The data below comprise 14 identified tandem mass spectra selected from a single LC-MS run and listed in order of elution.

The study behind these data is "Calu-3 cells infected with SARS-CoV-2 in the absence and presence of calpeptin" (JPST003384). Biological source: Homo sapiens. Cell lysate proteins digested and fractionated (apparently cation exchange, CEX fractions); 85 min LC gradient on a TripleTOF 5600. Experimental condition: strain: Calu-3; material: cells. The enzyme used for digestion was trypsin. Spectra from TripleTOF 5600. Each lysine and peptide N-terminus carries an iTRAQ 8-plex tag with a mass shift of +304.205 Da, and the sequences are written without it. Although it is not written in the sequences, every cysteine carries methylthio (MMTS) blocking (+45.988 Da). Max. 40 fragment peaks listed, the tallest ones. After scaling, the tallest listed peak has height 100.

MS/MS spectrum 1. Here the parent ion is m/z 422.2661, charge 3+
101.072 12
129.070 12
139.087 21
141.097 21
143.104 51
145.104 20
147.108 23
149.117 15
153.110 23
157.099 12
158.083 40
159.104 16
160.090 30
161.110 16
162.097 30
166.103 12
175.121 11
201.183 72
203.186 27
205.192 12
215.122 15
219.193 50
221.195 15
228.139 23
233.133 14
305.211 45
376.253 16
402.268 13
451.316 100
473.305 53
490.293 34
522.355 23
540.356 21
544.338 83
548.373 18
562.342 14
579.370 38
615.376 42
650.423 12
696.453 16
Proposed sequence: PAAAAGAK
Chance of being right: 0.90
Elemental formula: C42[13C]14H97N15[15N]2O15
Theoretical neutral mass: 1263.7760 Da
Explained intensity: 38%
Bond coverage: 7 of 7
Ions assigned: [(451.316, "y1"), (522.355, "y2"), (579.370, "y3"), (650.423, "y4"), (402.268, "b1"), (473.305, "b2"), (544.338, "b3"), (615.376, "b4"), (562.342, "y3-NH3"), (305.211, "cleaved tag")]

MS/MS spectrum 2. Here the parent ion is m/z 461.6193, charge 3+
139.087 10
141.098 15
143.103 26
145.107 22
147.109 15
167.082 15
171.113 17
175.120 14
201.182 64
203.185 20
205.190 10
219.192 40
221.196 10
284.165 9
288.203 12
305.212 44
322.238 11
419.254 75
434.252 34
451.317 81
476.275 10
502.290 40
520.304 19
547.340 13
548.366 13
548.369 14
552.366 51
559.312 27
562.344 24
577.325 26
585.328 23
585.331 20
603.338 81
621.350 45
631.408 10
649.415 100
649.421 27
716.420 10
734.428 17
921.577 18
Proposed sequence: NTTIPTK
Chance of being right: 0.99
Elemental formula: C47[13C]14H107N15[15N]2O18
Theoretical neutral mass: 1381.8390 Da
Explained intensity: 44%
Bond coverage: 6 of 6
Ions assigned: [(451.317, "y1"), (552.366, "y2"), (649.421, "y3"), (419.254, "b1"), (520.304, "b2"), (621.350, "b3"), (734.428, "b4"), (631.408, "y3-H2O"), (502.290, "b2-H2O"), (603.338, "b3-H2O"), (716.420, "b4-H2O"), (305.212, "cleaved tag")]

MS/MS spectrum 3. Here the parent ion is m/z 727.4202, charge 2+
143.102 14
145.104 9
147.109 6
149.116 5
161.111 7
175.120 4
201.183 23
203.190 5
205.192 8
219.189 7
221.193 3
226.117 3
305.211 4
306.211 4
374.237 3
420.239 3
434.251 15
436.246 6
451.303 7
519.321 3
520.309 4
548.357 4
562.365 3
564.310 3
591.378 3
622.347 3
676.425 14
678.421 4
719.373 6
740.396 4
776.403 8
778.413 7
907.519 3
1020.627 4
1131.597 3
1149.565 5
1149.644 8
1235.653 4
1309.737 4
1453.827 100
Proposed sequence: MQVDPQK
Chance of being right: 0.85
Elemental formula: C49[13C]14H108N16[15N]2O18S
Theoretical neutral mass: 1452.8220 Da
Explained intensity: 41%
Bond coverage: 3 of 6
Source protein: Solute carrier family 25 member 3 (SLC25A3, Q00325)
Ions assigned: [(676.425, "y3"), (436.246, "b1"), (564.310, "b2"), (778.413, "b4"), (1453.827, "precursor"), (305.211, "cleaved tag")]

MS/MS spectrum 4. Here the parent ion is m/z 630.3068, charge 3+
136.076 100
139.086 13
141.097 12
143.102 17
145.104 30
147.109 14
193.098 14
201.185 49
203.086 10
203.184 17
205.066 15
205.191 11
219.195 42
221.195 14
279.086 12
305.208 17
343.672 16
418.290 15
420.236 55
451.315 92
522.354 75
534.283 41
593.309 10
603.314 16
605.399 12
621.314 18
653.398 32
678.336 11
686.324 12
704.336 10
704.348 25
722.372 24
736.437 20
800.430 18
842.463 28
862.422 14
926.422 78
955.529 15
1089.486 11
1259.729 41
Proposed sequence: DNSTM[Oxidation]GYM[Oxidation]MAK
Chance of being right: 0.95
Elemental formula: C64[13C]14H129N19[15N]2O26S3
Theoretical neutral mass: 1887.8990 Da
Explained intensity: 61%
Bond coverage: 9 of 10
Ions assigned: [(451.315, "y1"), (522.354, "y2"), (653.398, "y3"), (800.430, "y4"), (420.236, "b1"), (534.283, "b2"), (621.314, "b3"), (722.372, "b4"), (926.422, "b6"), (1089.486, "b7"), (736.437, "y4-CH4SO"), (603.314, "b3-H2O"), (704.348, "b4-H2O"), (862.422, "b6-CH4SO"), (593.309, "a3"), (203.086, "MA internal"), (205.066, "M[Oxidation]G internal"), (136.076, "imm Y")]

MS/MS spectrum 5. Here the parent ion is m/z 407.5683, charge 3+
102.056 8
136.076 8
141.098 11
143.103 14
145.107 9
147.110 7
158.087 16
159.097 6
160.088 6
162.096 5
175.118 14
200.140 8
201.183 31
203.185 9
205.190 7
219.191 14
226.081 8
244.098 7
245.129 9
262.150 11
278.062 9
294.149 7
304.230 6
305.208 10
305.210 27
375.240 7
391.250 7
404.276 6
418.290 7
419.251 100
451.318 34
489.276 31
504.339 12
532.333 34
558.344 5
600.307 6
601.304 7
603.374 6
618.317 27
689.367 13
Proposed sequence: NLAENISR
Chance of being right: 0.99
Elemental formula: C44[13C]7H89N16[15N]O17
Theoretical neutral mass: 1219.6828 Da
Explained intensity: 49%
Bond coverage: 6 of 7
Ions assigned: [(175.118, "y1"), (262.150, "y2"), (489.276, "y4"), (618.317, "y5"), (419.251, "b1"), (532.333, "b2"), (603.374, "b3"), (600.307, "y5-H2O"), (504.339, "a2"), (102.056, "imm E"), (305.210, "cleaved tag")]

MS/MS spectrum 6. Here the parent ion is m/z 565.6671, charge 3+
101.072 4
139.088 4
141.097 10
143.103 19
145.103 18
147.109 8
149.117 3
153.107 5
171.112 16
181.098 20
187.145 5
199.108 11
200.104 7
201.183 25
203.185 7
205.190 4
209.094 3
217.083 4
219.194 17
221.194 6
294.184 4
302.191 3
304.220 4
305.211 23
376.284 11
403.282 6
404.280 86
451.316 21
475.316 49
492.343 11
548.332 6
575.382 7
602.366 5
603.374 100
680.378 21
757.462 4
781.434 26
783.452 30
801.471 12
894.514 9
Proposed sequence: VAQPTITDNK
Chance of being right: 0.99
Elemental formula: C60[13C]14H127N19[15N]2O23
Theoretical neutral mass: 1693.9824 Da
Explained intensity: 68%
Bond coverage: 7 of 9
Source protein: Filamin-A (FLNA, P21333)
Ions assigned: [(451.316, "y1"), (680.378, "y3"), (781.434, "y4"), (894.514, "y5"), (404.280, "b1"), (475.316, "b2"), (603.374, "b3"), (801.471, "b5"), (548.332, "y2-NH3"), (376.284, "a1"), (575.382, "a3"), (171.112, "PT-CO internal"), (181.098, "PT-H2O internal"), (199.108, "PT internal"), (200.104, "AQ internal"), (217.083, "TD internal"), (305.211, "cleaved tag")]

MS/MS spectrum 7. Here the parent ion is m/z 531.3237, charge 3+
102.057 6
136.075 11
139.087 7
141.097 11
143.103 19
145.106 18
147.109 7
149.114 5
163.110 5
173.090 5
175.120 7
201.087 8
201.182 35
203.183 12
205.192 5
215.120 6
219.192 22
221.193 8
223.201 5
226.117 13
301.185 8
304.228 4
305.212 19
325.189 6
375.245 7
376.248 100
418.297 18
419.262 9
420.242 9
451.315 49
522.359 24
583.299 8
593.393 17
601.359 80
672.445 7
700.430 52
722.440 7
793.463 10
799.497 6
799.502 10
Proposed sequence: APQVVAEAAK
Chance of being right: 0.99
Elemental formula: C57[13C]14H122N18[15N]2O20
Theoretical neutral mass: 1590.9555 Da
Explained intensity: 60%
Bond coverage: 8 of 9
Source protein: H/ACA ribonucleoprotein complex subunit DKC1 (DKC1, O60832)
Ions assigned: [(451.315, "y1"), (522.359, "y2"), (593.393, "y3"), (722.440, "y4"), (793.463, "y5"), (376.248, "b1"), (601.359, "b3"), (700.430, "b4"), (799.497, "b5"), (173.090, "AE-CO internal"), (201.087, "AE internal"), (226.117, "PQ internal"), (325.189, "PQV internal"), (305.212, "cleaved tag")]

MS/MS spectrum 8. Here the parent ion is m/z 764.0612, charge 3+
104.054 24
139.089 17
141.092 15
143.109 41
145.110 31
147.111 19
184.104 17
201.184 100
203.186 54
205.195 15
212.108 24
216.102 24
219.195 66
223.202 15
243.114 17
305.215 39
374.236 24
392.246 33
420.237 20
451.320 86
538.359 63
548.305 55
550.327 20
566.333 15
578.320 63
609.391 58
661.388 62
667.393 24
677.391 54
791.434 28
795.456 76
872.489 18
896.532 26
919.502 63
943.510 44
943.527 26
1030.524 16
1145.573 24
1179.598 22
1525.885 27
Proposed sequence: SWVNQMESQTGEASK
Chance of being right: 0.99
Elemental formula: C83[13C]14H156N26[15N]2O33S
Theoretical neutral mass: 2289.1521 Da
Explained intensity: 43%
Bond coverage: 10 of 14
Source protein: Ras GTPase-activating-like protein IQGAP1 (IQGAP1, P46940)
Ions assigned: [(451.320, "y1"), (538.359, "y2"), (609.391, "y3"), (795.456, "y5"), (392.246, "b1"), (578.320, "b2"), (677.391, "b3"), (791.434, "b4"), (919.502, "b5"), (1179.598, "b7"), (550.327, "a2"), (104.054, "imm M"), (305.215, "cleaved tag")]

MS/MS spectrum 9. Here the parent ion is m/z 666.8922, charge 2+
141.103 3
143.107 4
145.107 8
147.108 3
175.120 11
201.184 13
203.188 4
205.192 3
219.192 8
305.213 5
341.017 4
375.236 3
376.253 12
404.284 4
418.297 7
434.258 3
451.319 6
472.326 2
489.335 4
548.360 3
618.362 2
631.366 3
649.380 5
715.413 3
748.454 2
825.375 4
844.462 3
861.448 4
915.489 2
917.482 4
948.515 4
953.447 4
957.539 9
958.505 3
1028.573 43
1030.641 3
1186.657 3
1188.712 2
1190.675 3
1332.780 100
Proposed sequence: AIENELLAR
Chance of being right: 0.99
Elemental formula: C51[13C]7H101N16[15N]O18
Theoretical neutral mass: 1331.7716 Da
Explained intensity: 47%
Bond coverage: 5 of 8
Source protein: Glutathione synthetase (GSS, P48637)
Ions assigned: [(175.120, "y1"), (472.326, "y4"), (715.413, "y6"), (844.462, "y7"), (957.539, "y8"), (376.253, "b1"), (489.335, "b2"), (1332.780, "precursor"), (305.213, "cleaved tag")]

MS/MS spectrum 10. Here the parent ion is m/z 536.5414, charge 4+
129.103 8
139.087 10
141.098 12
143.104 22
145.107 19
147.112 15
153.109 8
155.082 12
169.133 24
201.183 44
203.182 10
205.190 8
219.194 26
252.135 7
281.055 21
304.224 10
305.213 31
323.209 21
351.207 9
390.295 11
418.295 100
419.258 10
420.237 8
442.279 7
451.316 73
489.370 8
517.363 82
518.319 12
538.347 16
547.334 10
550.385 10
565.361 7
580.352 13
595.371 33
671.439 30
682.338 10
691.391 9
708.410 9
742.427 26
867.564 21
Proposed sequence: IEDGNDFGVAIQEK
Chance of being right: 0.90
Elemental formula: C80[13C]14H151N23[15N]2O31
Theoretical neutral mass: 2142.1418 Da
Explained intensity: 27%
Bond coverage: 5 of 13
Source protein: Proteasome activator complex subunit 2 (PSME2, Q9UL46)
Ions assigned: [(451.316, "y1"), (580.352, "y2"), (708.410, "y3"), (418.295, "b1"), (547.334, "b2"), (691.391, "y3-NH3"), (390.295, "a1")]

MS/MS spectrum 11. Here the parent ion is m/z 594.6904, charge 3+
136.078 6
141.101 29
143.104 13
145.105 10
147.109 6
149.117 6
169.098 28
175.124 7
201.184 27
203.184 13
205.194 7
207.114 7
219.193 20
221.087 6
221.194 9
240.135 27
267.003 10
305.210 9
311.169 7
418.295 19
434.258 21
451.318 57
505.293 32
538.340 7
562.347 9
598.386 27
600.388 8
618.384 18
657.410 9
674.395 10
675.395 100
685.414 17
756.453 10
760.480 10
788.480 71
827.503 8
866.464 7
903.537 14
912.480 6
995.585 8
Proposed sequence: IGSLIDVNQSK
Chance of being right: 0.90
Elemental formula: C64[13C]14H136N20[15N]2O24
Theoretical neutral mass: 1781.0508 Da
Explained intensity: 17%
Bond coverage: 5 of 10
Ions assigned: [(451.318, "y1"), (538.340, "y2"), (418.295, "b1"), (562.347, "b3"), (903.537, "b6"), (657.410, "b4-H2O"), (305.210, "cleaved tag")]

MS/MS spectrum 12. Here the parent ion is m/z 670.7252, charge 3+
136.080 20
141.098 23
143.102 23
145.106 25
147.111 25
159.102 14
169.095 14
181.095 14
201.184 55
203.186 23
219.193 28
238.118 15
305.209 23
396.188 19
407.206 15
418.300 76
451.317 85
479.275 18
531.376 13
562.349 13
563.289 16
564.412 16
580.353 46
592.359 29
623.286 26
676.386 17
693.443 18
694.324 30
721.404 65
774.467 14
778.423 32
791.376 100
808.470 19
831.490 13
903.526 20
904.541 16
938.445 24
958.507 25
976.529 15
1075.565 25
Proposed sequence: SSLEGPTILDIEK
Chance of being right: 0.99
Elemental formula: C75[13C]14H152N20[15N]2O29
Theoretical neutral mass: 2009.1506 Da
Explained intensity: 35%
Bond coverage: 9 of 12
Source protein: Cytoplasmic FMR1-interacting protein 1 (CYFIP1, Q7L576)
Ions assigned: [(451.317, "y1"), (580.353, "y2"), (693.443, "y3"), (808.470, "y4"), (479.275, "b2"), (592.359, "b3"), (721.404, "b4"), (778.423, "b5"), (976.529, "b7"), (562.349, "y2-H2O"), (958.507, "b7-H2O"), (305.209, "cleaved tag")]

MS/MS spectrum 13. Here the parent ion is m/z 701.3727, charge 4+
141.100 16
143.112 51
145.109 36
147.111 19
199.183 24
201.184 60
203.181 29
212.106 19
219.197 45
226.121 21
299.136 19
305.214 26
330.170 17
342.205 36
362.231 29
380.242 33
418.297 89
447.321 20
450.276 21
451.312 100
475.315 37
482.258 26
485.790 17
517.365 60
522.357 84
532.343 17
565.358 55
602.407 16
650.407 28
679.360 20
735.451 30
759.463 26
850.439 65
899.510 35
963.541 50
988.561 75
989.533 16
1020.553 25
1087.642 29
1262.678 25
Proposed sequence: GIGM[Oxidation]GNIGPAGMGMEGIGFGINK
Chance of being right: 0.90
Elemental formula: C107[13C]14H200N32[15N]2O35S3
Theoretical neutral mass: 2801.4488 Da
Explained intensity: 29%
Bond coverage: 8 of 22
Source protein: Heterogeneous nuclear ribonucleoprotein M (HNRNPM, P52272)
Ions assigned: [(451.312, "y1"), (565.358, "y2"), (362.231, "b1"), (475.315, "b2"), (532.343, "b3"), (850.439, "b6"), (963.541, "b7"), (1020.553, "b8"), (447.321, "a2"), (305.214, "cleaved tag")]

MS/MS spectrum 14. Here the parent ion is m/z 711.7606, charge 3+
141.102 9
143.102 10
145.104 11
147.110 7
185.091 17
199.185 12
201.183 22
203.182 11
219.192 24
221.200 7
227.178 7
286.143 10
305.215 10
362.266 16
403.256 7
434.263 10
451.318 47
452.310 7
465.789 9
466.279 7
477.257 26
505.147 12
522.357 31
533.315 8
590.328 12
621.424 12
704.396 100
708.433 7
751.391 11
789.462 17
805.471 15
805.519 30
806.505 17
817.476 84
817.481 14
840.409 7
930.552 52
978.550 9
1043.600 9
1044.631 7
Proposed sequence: GDINILLIGDPSVAK
Chance of being right: 0.99
Elemental formula: C82[13C]14H165N23[15N]2O28
Theoretical neutral mass: 2132.2666 Da
Explained intensity: 56%
Bond coverage: 8 of 14
Source protein: DNA replication licensing factor MCM3 (MCM3, P25205)
Ions assigned: [(451.318, "y1"), (522.357, "y2"), (621.424, "y3"), (805.519, "y5"), (403.256, "y5(2+)"), (477.257, "b2"), (704.396, "b4"), (817.476, "b5"), (930.552, "b6"), (185.091, "PS internal"), (305.215, "cleaved tag")]